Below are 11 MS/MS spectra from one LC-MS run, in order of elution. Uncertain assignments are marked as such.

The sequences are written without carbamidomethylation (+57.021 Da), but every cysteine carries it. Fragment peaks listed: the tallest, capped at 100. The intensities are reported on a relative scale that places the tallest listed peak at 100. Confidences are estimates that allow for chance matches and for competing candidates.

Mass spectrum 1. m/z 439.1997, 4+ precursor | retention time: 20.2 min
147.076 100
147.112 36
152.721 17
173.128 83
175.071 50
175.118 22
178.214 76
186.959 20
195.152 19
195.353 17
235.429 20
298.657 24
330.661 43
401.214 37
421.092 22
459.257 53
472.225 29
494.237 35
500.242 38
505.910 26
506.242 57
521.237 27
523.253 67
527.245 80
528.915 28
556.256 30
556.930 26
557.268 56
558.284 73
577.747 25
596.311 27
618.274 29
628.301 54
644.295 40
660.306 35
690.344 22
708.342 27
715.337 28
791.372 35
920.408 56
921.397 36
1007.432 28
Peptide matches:
1. SSTSRPDAYEHTQM[Oxidation]K - 0.90
Fragment ions:
147.076  a2
147.112  y1
175.071  b2
330.661  y5^2
459.257  y4-64
523.253  y4
527.245  y13^3
556.256  y14^3
596.311  y5-64
618.274  y10^2
660.306  y5

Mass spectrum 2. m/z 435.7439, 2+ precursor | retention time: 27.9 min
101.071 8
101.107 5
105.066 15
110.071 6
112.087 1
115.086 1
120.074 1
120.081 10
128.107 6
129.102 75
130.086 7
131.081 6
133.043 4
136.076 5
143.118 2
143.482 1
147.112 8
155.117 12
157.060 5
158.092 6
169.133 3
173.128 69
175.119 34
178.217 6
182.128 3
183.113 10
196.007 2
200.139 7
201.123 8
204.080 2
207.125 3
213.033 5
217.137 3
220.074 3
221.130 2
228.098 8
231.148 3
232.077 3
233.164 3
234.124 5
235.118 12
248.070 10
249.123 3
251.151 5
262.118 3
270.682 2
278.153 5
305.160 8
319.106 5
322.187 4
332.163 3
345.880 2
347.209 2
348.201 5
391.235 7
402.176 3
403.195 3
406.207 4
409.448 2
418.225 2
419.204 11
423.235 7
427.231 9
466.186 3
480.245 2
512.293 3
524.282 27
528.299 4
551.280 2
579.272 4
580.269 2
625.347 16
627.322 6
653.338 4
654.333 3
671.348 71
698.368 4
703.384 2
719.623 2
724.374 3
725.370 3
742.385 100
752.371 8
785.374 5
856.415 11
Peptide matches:
1. KAFTTFR - 0.99
Fragment ions:
101.107  a1
112.087  immonium R-17
120.081  immonium F
158.092  y1-17
175.119  y1
182.128  b2-18
183.113  b2-17
200.139  b2
221.130  internal FT-28
249.123  internal FT
305.160  y2-17
322.187  y2
347.209  b3
406.207  y3-17
423.235  y3
427.231  p-17^2
524.282  y4
653.338  y5-18
671.348  y5
724.374  y6-18
742.385  y6
Looks chimeric with: TVSCACPHLMK/3 at m/z 435.20, with y1 147.112, b2 201.123, y2 278.153, y3 391.235, y4 528.299, y5 625.347, y6 785.374, y7 856.415

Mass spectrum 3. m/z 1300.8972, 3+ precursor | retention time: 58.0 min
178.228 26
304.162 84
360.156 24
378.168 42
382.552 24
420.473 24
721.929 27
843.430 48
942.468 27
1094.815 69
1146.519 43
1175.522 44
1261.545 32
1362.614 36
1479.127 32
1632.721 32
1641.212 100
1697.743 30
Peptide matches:
1. FETLEPEVSHEETEHSYHVEETDSSEPVVEDER - 0.60
Fragment ions:
304.162  y2
360.156  b3-18
378.168  b3
843.430  y7
1146.519  y10
1261.545  y11
1362.614  y12
1632.721  y28-17^2
1641.212  y28^2

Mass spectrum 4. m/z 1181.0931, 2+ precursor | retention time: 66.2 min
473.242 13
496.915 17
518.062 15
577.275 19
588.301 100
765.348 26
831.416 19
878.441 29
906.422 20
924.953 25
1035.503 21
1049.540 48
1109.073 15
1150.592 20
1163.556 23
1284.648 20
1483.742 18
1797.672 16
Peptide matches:
1. NLDAVHDITVAYPHNIPQSEK - 0.90
Fragment ions:
473.242  y4-18
588.301  y5
765.348  b7
878.441  b8
924.953  y16^2
1049.540  y9
1483.742  y13

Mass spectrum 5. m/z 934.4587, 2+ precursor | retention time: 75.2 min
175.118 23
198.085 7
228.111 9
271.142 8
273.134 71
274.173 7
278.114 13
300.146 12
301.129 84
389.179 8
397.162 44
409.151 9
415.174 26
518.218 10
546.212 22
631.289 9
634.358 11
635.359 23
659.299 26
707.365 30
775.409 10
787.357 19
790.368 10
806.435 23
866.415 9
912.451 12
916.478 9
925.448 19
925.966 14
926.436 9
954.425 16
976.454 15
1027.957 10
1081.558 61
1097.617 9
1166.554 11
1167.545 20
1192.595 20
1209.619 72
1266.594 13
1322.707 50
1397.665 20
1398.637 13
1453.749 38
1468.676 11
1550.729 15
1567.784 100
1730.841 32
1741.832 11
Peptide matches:
1. HYNMLQFQVSSSSLAR - 0.99
Fragment ions:
175.118  y1
273.134  a2
278.114  internal YN
301.129  b2
397.162  b3-18
409.151  internal YNM
415.174  b3
518.218  a4
546.212  b4
659.299  b5
707.365  y7
787.357  b6
806.435  y8
916.478  y9-18
925.448  p-18^2
1081.558  y10
1192.595  y11-17
1209.619  y11
1322.707  y12
1453.749  y13
1567.784  y14
1730.841  y15

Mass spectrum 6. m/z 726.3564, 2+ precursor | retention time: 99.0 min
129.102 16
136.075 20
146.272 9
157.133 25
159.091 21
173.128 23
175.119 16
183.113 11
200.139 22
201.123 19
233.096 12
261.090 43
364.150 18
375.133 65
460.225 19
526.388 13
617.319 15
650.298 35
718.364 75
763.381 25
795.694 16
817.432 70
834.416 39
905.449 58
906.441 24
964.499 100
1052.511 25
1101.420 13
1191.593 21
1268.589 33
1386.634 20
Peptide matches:
1. MENLFVTWQQR - 0.99
Fragment ions:
159.091  immonium W
173.128  internal VT-28
175.119  y1
183.113  internal VT-18
201.123  internal VT
233.096  a2
261.090  b2
375.133  b3
617.319  y4
718.364  y5
817.432  y6
964.499  y7

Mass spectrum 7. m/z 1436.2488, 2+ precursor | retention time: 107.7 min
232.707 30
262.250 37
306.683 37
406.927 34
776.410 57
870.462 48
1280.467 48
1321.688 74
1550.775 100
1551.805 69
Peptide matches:
1. ALLPLEQELQADPDSGRPLQGSLGPGGR - 0.60
Fragment ions:
1321.688  b12
1550.775  y16

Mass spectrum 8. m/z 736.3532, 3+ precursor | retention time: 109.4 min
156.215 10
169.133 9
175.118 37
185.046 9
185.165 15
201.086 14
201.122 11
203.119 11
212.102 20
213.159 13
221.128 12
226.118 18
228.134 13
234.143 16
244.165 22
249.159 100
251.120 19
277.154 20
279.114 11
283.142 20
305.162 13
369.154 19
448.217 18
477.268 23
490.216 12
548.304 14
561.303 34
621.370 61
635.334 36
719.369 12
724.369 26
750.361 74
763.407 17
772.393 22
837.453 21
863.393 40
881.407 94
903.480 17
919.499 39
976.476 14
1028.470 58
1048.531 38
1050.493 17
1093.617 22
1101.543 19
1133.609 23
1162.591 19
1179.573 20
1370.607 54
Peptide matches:
1. IYFGKDIPNMFMDSAGSVSK - 0.99
Fragment ions:
212.102  internal PN
234.143  y2
249.159  a2
251.120  internal MF-28
277.154  b2
279.114  internal MF
448.217  internal FGKD
477.268  y5
548.304  y6
635.334  y7
724.369  b6
750.361  y8
837.453  b7
863.393  y9-18
881.407  y9
1028.470  y10
1048.531  b9
1179.573  b10
1370.607  y13

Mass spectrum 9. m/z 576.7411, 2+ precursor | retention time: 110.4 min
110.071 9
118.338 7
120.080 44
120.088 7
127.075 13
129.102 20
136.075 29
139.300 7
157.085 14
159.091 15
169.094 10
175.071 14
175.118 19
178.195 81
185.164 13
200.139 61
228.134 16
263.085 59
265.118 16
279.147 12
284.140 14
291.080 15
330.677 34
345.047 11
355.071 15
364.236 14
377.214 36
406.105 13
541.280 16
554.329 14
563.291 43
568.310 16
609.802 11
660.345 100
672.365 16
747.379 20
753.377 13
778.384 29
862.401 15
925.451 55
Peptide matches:
1. [Gln->pyro-Glu]-QM[Oxidation]M[Oxidation]SATAQNR - 0.85
Fragment ions:
175.118  y1
330.677  y6^2
406.105  b3
660.345  y6
747.379  y7

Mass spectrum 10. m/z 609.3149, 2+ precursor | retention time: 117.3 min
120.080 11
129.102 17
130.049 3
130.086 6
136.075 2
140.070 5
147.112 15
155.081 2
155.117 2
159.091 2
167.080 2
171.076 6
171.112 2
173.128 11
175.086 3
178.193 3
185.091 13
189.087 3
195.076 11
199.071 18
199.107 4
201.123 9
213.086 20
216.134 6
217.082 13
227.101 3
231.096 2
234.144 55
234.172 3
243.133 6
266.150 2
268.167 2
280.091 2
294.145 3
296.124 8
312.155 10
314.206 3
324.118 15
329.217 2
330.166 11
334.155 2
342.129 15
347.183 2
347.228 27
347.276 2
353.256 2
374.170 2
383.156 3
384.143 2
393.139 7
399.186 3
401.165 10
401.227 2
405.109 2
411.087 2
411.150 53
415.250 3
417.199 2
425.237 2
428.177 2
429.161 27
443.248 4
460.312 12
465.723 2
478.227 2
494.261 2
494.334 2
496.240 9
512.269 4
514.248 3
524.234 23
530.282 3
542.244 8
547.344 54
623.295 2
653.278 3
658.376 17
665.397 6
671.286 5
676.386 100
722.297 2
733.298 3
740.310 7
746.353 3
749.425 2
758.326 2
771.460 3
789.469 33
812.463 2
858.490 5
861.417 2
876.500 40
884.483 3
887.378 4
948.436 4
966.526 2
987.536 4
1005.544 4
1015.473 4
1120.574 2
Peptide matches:
1. [Gln->pyro-Glu]-QTESLESLLSK - 0.99
Fragment ions:
129.102  y1-18
130.086  y1-17
147.112  y1
173.128  internal SL-28
185.091  a2
189.087  internal ES-28
195.076  b2-18
199.071  internal ES-18
201.123  internal SL
213.086  b2
216.134  y2-18
217.082  internal ES
231.096  internal TE
234.144  y2
243.133  internal LE
312.155  internal ESL-18
314.206  internal SLL
324.118  b3-18
329.217  y3-18
330.166  internal ESL
342.129  b3
347.228  y3
401.165  a4
411.150  b4-18
417.199  internal SLES
429.161  b4
443.248  internal LESL
460.312  y4
514.248  a5
524.234  b5-18
542.244  b5
547.344  y5
653.278  b6-18
658.376  y6-18
671.286  b6
676.386  y6
740.310  b7-18
758.326  b7
771.460  y7-18
789.469  y7
858.490  y8-18
876.500  y8
987.536  y9-18
1005.544  y9

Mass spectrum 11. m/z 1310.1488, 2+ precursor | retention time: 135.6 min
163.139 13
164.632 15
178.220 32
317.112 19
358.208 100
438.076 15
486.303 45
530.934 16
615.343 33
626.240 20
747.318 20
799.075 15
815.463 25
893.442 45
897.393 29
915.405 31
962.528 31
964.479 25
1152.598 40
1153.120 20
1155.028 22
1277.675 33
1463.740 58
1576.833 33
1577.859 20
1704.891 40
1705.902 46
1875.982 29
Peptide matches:
1. GGSDPETTGIQIWSEVFTVEKPGGK - 0.90
Fragment ions:
317.112  b4
358.208  y4
486.303  y5
615.343  y6
626.240  b7-18
815.463  y8
897.393  b10-18
915.405  b10
962.528  y9
1277.675  y12
1463.740  y13
1576.833  y14
1704.891  y15
1705.902  y15+i

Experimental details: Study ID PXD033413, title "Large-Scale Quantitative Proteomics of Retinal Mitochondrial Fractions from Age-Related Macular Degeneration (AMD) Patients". Sample from Homo sapiens. The sample: material: retinal pigment epithelium, organelle-enriched fraction; clinical group: early AMD (Minnesota Grading System stage 2). The digesting enzyme was trypsin. Source instrument: Orbitrap Fusion Lumos.